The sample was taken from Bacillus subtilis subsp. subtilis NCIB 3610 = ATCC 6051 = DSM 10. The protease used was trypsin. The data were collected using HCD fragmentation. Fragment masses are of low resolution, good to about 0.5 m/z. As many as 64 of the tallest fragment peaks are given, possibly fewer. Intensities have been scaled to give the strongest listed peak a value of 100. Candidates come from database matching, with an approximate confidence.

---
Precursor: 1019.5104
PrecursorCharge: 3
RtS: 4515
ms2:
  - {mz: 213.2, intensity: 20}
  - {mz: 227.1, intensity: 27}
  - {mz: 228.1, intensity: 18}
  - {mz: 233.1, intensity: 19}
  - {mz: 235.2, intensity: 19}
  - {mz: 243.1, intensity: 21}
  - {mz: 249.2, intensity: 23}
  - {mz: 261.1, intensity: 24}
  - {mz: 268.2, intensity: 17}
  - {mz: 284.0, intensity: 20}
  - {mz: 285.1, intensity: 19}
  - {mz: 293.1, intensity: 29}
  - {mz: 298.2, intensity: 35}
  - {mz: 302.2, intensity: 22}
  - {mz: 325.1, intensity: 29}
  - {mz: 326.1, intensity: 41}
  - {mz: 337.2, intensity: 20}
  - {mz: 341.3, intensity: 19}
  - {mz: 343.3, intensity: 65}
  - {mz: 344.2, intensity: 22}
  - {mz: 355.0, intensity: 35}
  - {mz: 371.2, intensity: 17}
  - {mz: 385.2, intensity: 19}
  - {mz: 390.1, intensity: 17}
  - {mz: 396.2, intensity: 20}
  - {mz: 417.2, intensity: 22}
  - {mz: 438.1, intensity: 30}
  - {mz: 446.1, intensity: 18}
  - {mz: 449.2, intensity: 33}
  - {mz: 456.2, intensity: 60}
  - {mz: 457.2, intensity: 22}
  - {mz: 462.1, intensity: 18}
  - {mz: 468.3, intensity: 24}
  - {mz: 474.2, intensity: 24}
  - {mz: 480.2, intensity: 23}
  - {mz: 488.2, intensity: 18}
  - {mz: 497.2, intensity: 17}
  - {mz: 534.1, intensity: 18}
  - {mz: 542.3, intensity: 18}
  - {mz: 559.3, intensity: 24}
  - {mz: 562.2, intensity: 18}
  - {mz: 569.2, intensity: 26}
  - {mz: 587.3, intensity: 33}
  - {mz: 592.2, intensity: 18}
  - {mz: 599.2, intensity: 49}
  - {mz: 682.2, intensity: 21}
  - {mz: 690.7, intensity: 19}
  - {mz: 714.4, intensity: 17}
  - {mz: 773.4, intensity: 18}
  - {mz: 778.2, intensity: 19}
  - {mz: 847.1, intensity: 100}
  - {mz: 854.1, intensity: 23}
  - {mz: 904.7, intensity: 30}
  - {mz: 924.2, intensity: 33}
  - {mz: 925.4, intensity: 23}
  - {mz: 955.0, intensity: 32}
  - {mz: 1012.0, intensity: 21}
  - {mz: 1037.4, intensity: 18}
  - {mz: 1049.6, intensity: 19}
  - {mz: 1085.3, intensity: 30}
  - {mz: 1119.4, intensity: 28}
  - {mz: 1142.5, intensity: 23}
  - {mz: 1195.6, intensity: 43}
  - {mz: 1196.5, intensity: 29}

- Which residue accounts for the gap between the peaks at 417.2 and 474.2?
  Delta = 57.0; match: glycine (G) (residue mass 57.0).

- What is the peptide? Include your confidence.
  DTVTGIWDFITDPGETLSALGNAAMHPVK
Confidence: high, 99%

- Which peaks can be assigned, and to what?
  y3 at 343.3, y4 at 480.2, y6 at 682.2, y10 at 1037.4, y12 at 1195.6, y17²⁺ at 847.1, y18²⁺ at 904.7, y19²⁺ at 955.0, y21²⁺ at 1085.3, y22²⁺ at 1142.5, b4 at 417.2, b5 at 474.2, b6 at 587.3, b7 at 773.4, y3-H2O at 325.1, y3-NH3 at 326.1, b3-H2O at 298.2, b5-H2O at 456.2, a5 at 446.1, b5-H2O M+1 at 457.2, y12 M+1 at 1196.5

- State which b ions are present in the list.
  b4, b5, b6 and b7.

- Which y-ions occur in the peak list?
  y3, y4, y6, y10, y12, y17, y18, y19, y21 and y22.

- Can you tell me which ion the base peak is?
  You are looking at y17²⁺ at m/z 847.1, which corresponds to the last 17 residues (PGETLSALGNAAMHPVK), charge 2+.